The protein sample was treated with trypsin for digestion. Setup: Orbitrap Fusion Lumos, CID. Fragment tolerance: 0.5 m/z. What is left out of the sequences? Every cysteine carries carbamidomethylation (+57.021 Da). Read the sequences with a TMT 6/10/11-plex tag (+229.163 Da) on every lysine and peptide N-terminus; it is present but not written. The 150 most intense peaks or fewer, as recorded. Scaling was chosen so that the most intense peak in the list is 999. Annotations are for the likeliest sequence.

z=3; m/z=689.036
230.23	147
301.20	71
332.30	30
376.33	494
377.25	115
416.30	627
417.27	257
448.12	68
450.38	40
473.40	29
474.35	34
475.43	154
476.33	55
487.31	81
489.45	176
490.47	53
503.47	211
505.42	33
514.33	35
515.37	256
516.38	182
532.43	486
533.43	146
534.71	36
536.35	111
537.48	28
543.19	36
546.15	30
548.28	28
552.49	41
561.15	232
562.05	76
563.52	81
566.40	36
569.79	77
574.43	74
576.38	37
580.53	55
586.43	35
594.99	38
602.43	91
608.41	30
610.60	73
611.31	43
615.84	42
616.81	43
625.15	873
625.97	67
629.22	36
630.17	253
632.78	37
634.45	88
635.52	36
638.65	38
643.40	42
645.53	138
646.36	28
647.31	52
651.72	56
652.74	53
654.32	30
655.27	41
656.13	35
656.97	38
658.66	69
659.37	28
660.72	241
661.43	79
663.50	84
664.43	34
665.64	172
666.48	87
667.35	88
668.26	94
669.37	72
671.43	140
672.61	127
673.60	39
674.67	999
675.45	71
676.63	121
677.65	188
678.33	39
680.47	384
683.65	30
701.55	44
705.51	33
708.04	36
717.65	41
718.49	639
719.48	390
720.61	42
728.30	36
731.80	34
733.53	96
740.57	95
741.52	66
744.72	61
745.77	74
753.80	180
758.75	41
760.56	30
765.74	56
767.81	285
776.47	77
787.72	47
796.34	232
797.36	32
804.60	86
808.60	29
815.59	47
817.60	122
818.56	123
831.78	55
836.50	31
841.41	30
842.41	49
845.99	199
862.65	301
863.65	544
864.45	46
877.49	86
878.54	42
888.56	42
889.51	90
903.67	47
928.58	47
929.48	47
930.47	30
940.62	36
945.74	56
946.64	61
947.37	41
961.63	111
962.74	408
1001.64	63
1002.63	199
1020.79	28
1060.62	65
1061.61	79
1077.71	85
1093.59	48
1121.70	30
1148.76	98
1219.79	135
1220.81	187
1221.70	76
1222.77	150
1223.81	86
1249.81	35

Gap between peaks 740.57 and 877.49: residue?
The spacing comes out at 136.92. That corresponds to histidine (H), residue mass 137.06.

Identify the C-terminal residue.
K = lysine.

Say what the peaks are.
376.33 y1; 377.25 y1 M+1; 450.38 a2; 475.43 y2; 476.33 y2 M+1; 503.47 b6^2; 515.37 y3-NH3; 532.43 y3; 533.43 y3 M+1; 561.15 b7^2; 625.15 b8^2; 663.50 y9^2; 674.67 b9^2; 718.49 y4; 719.48 y4 M+1; 740.57 b4; 767.81 b10^2; 796.34 b11^2; 817.60 y5; 877.49 b5; 878.54 b5 M+1; 945.74 y6; 1060.62 y7

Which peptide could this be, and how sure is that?
TFFDHQDQVWGVK (0.99)

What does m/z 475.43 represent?
m/z 475.43 is identified as y2, representing the last 2 residues (VK), charge 1+.

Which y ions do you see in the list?
y1, y2, y3, y4, y5, y6, y7 and y9.